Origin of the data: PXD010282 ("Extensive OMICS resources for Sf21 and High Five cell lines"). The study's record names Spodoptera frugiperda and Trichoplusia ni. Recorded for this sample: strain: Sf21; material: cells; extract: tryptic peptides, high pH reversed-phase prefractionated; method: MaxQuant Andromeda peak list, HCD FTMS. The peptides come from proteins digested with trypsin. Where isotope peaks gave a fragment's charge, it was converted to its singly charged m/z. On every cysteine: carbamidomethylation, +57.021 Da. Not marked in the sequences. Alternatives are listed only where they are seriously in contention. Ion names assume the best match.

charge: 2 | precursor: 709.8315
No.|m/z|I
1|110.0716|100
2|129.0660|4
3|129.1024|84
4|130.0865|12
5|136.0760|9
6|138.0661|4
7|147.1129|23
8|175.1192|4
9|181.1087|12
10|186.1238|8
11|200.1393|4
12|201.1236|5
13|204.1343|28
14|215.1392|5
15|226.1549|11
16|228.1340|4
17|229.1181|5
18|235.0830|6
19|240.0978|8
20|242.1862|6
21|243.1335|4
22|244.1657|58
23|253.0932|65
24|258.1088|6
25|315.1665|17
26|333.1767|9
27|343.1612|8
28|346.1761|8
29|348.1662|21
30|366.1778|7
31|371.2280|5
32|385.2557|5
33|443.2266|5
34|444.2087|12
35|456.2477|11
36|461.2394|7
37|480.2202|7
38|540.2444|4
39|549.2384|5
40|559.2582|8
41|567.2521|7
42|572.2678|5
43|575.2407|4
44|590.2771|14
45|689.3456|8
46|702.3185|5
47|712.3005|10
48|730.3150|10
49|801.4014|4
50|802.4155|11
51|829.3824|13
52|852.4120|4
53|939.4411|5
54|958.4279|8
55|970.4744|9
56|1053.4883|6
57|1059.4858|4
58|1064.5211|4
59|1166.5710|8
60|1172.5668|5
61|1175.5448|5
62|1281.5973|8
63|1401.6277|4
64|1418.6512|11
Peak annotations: immonium H = 110.0716; y1-H2O = 129.1024; b2 = 253.0932; y2 = 204.1343; y1 = 147.1129; b3-H2O = 348.1662; y3-H2O = 315.1665; y5 = 590.2771; b7 = 829.3824; y4-NH3 = 444.2087; y1-NH3 = 130.0865; p = 1418.6512; b6 = 730.3150; b6-H2O = 712.3005; y3 = 333.1767; immonium Y = 136.0760; int. DLN = 343.1612; b8 = 958.4279; y11 = 1281.5973; y10 = 1166.5710; int. EQ-H2O = 240.0978; y6 = 689.3456; y2-H2O = 186.1238; b3 = 366.1778; b4 = 480.2202; y4 = 461.2394; b5 = 567.2521; y9 = 1053.4883; b2-H2O = 235.0830; int. EQ = 258.1088; y4-H2O = 443.2266; b5-H2O = 549.2384; y5-H2O = 572.2678; int. DL = 229.1181; a6 = 702.3185; int. DL-CO = 201.1236; y8 = 939.4411; y7 = 852.4120; int. LN = 228.1340; int. LN-CO = 200.1393
Best match: HDLNSYVEQEGK (prob. 0.99)
Mods: none | Molecular formula: C60H91N17O23 | Theoretical neutral mass: 1417.6474 Da | Explained intensity: 75% | Backbone bonds with an ion: 11 of 11 | Measured neutral mass: 1417.648 Da | Order not shown by the fragments: none